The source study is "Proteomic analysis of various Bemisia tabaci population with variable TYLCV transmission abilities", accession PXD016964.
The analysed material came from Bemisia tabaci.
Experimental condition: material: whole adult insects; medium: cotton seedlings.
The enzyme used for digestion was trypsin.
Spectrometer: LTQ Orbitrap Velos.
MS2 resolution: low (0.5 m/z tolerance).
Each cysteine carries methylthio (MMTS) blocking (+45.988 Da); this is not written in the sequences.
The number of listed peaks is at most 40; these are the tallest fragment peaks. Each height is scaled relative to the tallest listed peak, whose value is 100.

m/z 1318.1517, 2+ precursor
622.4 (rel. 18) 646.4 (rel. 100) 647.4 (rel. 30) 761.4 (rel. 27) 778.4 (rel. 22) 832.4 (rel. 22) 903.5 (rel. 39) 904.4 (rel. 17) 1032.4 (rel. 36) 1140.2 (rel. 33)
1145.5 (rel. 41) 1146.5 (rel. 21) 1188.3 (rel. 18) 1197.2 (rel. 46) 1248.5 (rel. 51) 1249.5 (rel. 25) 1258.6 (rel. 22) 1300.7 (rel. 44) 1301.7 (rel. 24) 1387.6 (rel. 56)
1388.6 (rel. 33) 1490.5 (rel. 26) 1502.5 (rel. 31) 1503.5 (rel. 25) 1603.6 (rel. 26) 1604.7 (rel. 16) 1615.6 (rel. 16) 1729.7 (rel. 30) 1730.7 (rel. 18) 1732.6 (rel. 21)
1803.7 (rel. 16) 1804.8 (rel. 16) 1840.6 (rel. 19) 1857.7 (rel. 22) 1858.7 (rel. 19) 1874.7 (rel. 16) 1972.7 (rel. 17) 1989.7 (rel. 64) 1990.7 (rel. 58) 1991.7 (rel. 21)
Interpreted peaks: y6 = 646.4, y8 = 832.4, y9 = 903.5, y10 = 1032.4, y11 = 1145.5, y12 = 1258.6, y13 = 1387.6, y14 = 1502.5, y15 = 1615.6, y16 = 1729.7, y17 = 1857.7, y21^2 = 1140.2, y22^2 = 1197.2, b5 = 622.4, b7 = 778.4, b11 = 1248.5, b13 = 1490.5, b14 = 1603.6, b15 = 1732.6, b16 = 1803.7, b17 = 1874.7, b18 = 1989.7, y17-17 = 1840.6, b18-17 = 1972.7, y7 or b7-17 = 761.4, y6 13C = 647.4, y9 13C = 904.4, y11 13C = 1146.5, b11 13C = 1249.5, y13 13C = 1388.6, y14 13C = 1503.5, b14 13C = 1604.7, y16 13C = 1730.7, b16 13C = 1804.8, y17 13C = 1858.7, b18 13C = 1990.7
Suggested sequence: IENHQGVQNLDEIIEAADGIMVAR
How sure: high, 90%
Close rivals: none
Modifications: none; Elemental formula: C111H183N33O39S; Mass error: -6.9 ppm; Precursor neutral mass: 2634.289 Da; Order taken from the database: I1-E2, H4-Q5, G6-V7, G19-R24